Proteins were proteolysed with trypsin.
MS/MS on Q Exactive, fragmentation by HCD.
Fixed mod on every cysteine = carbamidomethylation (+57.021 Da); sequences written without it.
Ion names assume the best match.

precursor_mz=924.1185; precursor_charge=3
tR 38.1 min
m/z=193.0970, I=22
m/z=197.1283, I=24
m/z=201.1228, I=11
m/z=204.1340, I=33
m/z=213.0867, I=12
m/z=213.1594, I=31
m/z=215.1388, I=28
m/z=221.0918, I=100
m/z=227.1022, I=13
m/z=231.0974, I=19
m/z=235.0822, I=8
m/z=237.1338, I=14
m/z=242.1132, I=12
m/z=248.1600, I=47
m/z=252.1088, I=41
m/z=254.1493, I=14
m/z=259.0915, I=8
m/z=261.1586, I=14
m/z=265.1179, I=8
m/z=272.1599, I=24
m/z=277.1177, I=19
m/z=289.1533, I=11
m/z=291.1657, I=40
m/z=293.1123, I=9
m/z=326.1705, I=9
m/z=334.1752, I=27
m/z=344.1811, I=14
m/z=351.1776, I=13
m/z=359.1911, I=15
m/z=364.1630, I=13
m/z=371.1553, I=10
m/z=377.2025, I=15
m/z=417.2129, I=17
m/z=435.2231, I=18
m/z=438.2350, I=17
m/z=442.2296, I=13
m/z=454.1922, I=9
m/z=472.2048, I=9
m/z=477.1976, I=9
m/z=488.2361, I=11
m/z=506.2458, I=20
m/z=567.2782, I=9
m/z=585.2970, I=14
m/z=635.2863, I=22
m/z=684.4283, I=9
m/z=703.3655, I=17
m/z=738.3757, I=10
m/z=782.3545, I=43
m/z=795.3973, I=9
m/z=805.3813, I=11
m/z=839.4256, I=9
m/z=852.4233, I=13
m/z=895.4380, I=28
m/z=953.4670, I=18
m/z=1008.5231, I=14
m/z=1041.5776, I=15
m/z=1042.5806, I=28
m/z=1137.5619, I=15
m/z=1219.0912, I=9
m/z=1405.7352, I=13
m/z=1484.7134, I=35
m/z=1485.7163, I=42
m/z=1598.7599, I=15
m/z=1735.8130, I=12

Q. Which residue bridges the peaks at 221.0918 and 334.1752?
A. Gap: 113.0834 | Match: leucine or isoleucine (L/I) | Residue mass: 113.0841

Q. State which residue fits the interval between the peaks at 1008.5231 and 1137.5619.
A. Peak-to-peak difference 129.0388; matches glutamate (E), residue mass 129.0426.

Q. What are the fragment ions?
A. 248.1600 [y2]; 377.2025 [y3]; 506.2458 [y4]; 635.2863 [y5]; 782.3545 [y6]; 895.4380 [y7]; 1008.5231 [y8]; 1137.5619 [y9]; 1484.7134 [y12]; 1598.7599 [y13]; 1735.8130 [y14]; 1219.0912 [y21^2]; 221.0918 [b2]; 334.1752 [b3]; 435.2231 [b4]; 359.1911 [y3-H2O]; 488.2361 [y4-H2O]; 417.2129 [b4-H2O]; 193.0970 [a2]; 197.1283 [IT-H2O internal]; 213.0867 [TE-H2O internal]; 215.1388 [IT internal]; 231.0974 [TE internal]; 237.1338 [VH internal]; 252.1088 [HN internal]; 254.1493 [GIT-H2O internal]; 259.0915 [EE internal]; 261.1586 [LF internal]; 265.1179 [YE-CO internal]; 272.1599 [GIT internal]; 277.1177 [FE internal]; 293.1123 [YE internal]; 326.1705 [TEI-H2O internal]; 344.1811 [TEI internal]; 351.1776 [VHN internal]; 477.1976 [PSYE internal]; 703.3655 [PSYELL internal]; 1485.7163 [y12 iso1]

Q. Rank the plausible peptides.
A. YGITGTTEIVHNPSYELLFEEETK
ID confidence: very strong
Probable co-eluting peptide: IVNDPEHPVLFFFSGK/2 at m/z 923.48, with 204.1340 [y2]; 213.1594 [b2]; 291.1657 [y3]; 438.2350 [y4]; 442.2296 [b4]; 805.3813 [b7]; 1041.5776 [y9]